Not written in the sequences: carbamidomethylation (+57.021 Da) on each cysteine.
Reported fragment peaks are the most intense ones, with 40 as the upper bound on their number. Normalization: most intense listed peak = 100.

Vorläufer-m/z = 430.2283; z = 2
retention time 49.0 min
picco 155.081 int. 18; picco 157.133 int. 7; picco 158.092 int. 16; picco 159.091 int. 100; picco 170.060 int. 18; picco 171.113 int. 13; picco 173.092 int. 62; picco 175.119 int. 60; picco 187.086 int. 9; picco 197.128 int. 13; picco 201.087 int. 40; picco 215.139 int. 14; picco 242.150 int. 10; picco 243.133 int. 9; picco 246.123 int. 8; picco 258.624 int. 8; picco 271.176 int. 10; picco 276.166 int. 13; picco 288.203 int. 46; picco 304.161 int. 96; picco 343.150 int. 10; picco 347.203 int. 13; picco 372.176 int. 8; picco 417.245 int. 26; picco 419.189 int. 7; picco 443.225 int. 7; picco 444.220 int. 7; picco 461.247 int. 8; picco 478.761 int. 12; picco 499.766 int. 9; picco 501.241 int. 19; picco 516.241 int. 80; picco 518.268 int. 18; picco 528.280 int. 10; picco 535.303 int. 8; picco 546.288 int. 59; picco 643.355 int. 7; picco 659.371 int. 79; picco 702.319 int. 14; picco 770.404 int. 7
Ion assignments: y1 at 175.119, y2 at 288.203, y3 at 417.245, y4 at 546.288, y5 at 659.371, b2 at 201.087, y1-NH3 at 158.092, y2-NH3 at 271.176, y4-H2O at 528.280, y6-H2O at 770.404, a2 at 173.092, EI-CO internal at 215.139, EI internal at 243.133, EIE internal at 372.176
Possible identities:
1. AEIEELR | low, 40%
2. AELEEIR | low, 40%
3. AEIEEIR | very low, 20%
These differ only by I and L, which have the same mass.
Probable co-eluting peptide: IGAIKDRDEVVGNATR (4+), giving b2 at 171.113, b3 at 242.150, y2 at 276.166, y3 at 347.203, y4 at 461.247, y5 at 518.268

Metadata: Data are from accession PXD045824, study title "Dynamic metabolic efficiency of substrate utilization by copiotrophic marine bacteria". Organisms in this study: Alteromonas macleodii and Ruegeria pomeroyi DSS-3. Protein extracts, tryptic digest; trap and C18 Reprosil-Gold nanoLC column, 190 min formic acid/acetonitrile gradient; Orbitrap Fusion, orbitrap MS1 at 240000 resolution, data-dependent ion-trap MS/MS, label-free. The sample: strain: DSS-3; material: cells; medium: acetate. Peptides were generated by digestion with trypsin. The mass spectrometer was Orbitrap Fusion.